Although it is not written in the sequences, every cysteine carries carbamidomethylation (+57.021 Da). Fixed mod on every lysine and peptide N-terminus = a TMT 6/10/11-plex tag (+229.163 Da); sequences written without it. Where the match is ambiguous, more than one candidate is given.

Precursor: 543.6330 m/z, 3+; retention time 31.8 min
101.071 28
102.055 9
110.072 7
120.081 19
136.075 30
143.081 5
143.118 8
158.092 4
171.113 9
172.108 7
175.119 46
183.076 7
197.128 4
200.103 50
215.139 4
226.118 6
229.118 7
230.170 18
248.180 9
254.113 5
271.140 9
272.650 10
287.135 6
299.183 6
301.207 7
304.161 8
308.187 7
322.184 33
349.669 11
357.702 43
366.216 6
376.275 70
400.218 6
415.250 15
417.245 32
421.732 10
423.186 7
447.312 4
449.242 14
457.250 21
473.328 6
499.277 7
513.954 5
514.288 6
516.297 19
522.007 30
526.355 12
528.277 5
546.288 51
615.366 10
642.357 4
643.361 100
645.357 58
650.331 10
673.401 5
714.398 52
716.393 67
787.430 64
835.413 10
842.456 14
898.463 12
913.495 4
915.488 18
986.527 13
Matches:
* ANEVAQAAVEIER [very high, 99%]
Molecular formula: C66[13C]4H118N19[15N]O24
Error: +2.4 ppm
Intensity explained: 65%
Ion assignments: 101.071 (Imm-Q); 102.055 (Imm-E); 143.081 (internal-AA); 143.118 (internal-VA-CO); 158.092 (y(1)-NH3+); 171.113 (internal-VA); 172.108 (internal-AQ-CO); 175.119 (y(1)+); 200.103 (internal-AQ); 229.118 (internal-EV); 230.170 (whole tag); 271.140 (internal-AQA); 287.135 (y(2)-NH3+); 301.207 (b(1)+); 304.161 (y(2)+); 400.218 (y(3)-NH3+); 415.250 (b(2)+); 417.245 (y(3)+); 449.242 (y(8)-H2O++); 516.297 (a(3)+); 528.277 (y(4)-H2O+); 546.288 (y(4)+); 615.366 (a(4)+); 643.361 (b(4)+); 645.357 (y(5)+); 714.398 (b(5)+); 716.393 (y(6)+); 787.430 (y(7)+); 842.456 (b(6)+); 898.463 (y(8)-NH3+); 913.495 (b(7)+); 915.488 (y(8)+); 986.527 (y(9)+)

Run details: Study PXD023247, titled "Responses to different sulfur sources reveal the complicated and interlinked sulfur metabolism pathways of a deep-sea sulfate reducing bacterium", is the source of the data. Source species: Oceanidesulfovibrio marinus. Sample conditions: run type: fraction series; strain: CS1; material: cells. For digestion, trypsin was used. Instrument used: Q Exactive Plus. Fragmentation used: HCD.